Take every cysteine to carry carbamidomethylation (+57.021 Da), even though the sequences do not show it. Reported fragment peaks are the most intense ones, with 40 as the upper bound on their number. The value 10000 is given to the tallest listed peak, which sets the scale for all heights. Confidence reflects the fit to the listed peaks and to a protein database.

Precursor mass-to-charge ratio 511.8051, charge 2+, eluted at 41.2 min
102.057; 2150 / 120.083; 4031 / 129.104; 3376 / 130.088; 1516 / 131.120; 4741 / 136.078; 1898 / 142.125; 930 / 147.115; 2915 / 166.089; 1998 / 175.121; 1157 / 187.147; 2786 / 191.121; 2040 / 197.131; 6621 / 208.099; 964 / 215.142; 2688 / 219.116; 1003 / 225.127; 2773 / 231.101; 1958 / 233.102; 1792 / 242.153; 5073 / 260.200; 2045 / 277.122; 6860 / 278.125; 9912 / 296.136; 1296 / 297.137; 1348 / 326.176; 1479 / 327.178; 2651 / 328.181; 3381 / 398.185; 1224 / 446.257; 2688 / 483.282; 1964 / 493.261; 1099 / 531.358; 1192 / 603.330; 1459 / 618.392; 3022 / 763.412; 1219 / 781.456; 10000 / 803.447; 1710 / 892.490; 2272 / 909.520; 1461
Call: IQYSGTLLK (prob. 98%)
Molecular formula: C47H79N11O14 | Monoisotopic mass: 1021.5808 Da | Matched intensity: 37% | Backbone bonds with an ion: 6 of 8 | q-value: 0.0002 | Residues whose order the peaks leave open: G5-L7
Labelled peaks:
102.057; 2150 (none) / 120.083; 4031 (none) / 129.104; 3376 (y1-H2O) / 130.088; 1516 (y1-NH3) / 131.120; 4741 (none) / 136.078; 1898 (imm Y) / 142.125; 930 (none) / 147.115; 2915 (y1) / 166.089; 1998 (none) / 175.121; 1157 (none) / 187.147; 2786 (none) / 191.121; 2040 (none) / 197.131; 6621 (none) / 208.099; 964 (none) / 215.142; 2688 (none) / 219.116; 1003 (none) / 225.127; 2773 (b2-NH3) / 231.101; 1958 (none) / 233.102; 1792 (none) / 242.153; 5073 (b2) / 260.200; 2045 (y2) / 277.122; 6860 (none) / 278.125; 9912 (none) / 296.136; 1296 (none) / 297.137; 1348 (none) / 326.176; 1479 (none) / 327.178; 2651 (none) / 328.181; 3381 (none) / 398.185; 1224 (none) / 446.257; 2688 (y8-H2O^2) / 483.282; 1964 (none) / 493.261; 1099 (none) / 531.358; 1192 (y5) / 603.330; 1459 (none) / 618.392; 3022 (y6) / 763.412; 1219 (b7) / 781.456; 10000 (y7) / 803.447; 1710 (none) / 892.490; 2272 (y8-NH3) / 909.520; 1461 (y8)

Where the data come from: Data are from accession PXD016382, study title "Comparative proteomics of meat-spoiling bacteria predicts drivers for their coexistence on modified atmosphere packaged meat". Sample conditions: material: bacterial cells; medium: meat simulation medium; time: exponential growth phase. Proteins were subjected to digestion with trypsin. Spectra were acquired by HCD fragmentation; the instrument was Q Exactive HF-X.